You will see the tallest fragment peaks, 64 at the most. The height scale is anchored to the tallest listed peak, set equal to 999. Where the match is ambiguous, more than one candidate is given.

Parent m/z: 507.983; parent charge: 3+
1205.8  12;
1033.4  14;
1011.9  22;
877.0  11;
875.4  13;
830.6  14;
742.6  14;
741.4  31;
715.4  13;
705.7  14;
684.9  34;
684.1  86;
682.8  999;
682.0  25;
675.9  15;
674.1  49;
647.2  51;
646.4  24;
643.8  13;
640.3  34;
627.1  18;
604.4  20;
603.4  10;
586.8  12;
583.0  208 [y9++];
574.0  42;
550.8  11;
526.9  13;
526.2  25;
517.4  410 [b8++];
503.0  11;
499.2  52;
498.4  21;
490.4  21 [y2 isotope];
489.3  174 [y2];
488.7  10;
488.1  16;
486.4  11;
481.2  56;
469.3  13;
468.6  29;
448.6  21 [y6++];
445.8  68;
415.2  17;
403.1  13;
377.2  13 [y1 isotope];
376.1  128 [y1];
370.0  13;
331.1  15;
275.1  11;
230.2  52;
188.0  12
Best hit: [TMT6plex]-QGLVVGIDLK[TMT6plex] with a sodium ion in place of a proton (+21.982 Da) (unlocalised)
Estimated probability: 0.80
Observed mass: 1520.927 Da

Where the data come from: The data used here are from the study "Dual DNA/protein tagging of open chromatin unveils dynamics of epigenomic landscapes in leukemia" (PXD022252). The sample comes from Homo sapiens. Recorded for this sample: material: nuclear lysate; extract: streptavidin enrichment of biotin-tagged chromatin proteins. Enzyme used for proteolysis: trypsin. Note that the data were acquired on LTQ Orbitrap with CID fragmentation. Fragment tolerance: 0.5 m/z.